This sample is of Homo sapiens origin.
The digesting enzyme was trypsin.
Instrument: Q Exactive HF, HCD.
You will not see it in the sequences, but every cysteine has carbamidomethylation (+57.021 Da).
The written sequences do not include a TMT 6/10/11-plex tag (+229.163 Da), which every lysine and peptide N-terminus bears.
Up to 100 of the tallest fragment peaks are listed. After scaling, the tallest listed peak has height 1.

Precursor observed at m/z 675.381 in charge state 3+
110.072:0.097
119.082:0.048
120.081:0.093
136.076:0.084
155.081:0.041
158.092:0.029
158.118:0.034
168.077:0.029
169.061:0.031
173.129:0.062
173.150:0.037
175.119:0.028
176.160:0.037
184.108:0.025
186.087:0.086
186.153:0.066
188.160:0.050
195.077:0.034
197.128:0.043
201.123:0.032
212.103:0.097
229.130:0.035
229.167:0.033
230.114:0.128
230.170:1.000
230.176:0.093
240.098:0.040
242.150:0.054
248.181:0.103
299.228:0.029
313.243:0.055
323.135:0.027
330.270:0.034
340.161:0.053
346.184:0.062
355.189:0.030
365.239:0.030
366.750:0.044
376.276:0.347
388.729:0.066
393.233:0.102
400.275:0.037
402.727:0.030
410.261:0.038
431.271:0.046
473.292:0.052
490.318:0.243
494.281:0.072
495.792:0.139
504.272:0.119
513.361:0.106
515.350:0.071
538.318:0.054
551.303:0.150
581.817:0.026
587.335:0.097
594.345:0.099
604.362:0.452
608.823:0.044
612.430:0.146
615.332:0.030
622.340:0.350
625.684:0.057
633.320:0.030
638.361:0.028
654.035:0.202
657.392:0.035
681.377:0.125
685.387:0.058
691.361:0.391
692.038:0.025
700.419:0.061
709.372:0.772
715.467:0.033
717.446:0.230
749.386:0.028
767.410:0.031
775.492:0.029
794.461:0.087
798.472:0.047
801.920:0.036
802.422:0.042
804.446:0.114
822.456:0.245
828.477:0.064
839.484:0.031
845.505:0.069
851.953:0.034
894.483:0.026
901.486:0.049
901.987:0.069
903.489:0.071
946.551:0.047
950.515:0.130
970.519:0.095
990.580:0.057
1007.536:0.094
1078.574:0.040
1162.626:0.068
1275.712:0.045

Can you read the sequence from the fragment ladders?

With a charge of 3+, the precursor at m/z 675.381 amounts to 2023.121 Da as a neutral molecule.

Reading from the C-terminal end, the y series starts at water plus a proton (19.018):
y1 376.276: +357.258 = K(+229.16)
y2 490.318: +114.042 = N
y3 604.362: +114.044 = N
y4 717.446: +113.084 = L/I
y5 845.505: +128.059 = Q
y6 946.551: +101.046 = T
Intact peptide (MH+) less the final y ion: 1077.58 = unidentified residues

b ions read from the N-terminal end; the starting point is a proton (1.007):
b1 393.233: +392.226 = Y with the terminal +229.16
b2 494.281: +101.048 = T
b3 551.303: +57.022 = G
b4 622.340: +71.037 = A
b5 709.372: +87.032 = S
b6 822.456: +113.084 = L/I
b7 950.515: +128.059 = Q
b8 1007.536: +57.021 = G
b9 1078.574: +71.038 = A

The match is YTGASLQGATQLNNK (calculated mass 2023.110 Da). The masses do not tell L from I, so that choice is not read from the ladders.

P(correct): 0.99
Fragment matches: 136.08 immonium Y, 158.09 internal-QG-CO, 173.13 internal-SL-CO, 186.09 internal-QG, 201.12 internal-SL, 212.10 internal-TQ-H2O, 230.11 internal-TQ, 230.17 cleaved tag, 242.15 internal-LQ, 365.24 a1, 376.28 y1, 393.23 b1, 473.29 y2-NH3, 490.32 y2, 494.28 b2, 551.30 b3, 587.34 y3-NH3, 594.35 a4, 604.36 y3, 622.34 b4, 681.38 a5, 691.36 b5-H2O, 700.42 y4-NH3, 709.37 b5, 717.45 y4, 794.46 a6, 804.45 b6-H2O, 822.46 b6, 828.48 y5-NH3, 845.51 y5, 946.55 y6, 950.52 b7, 1007.54 b8, 1078.57 b9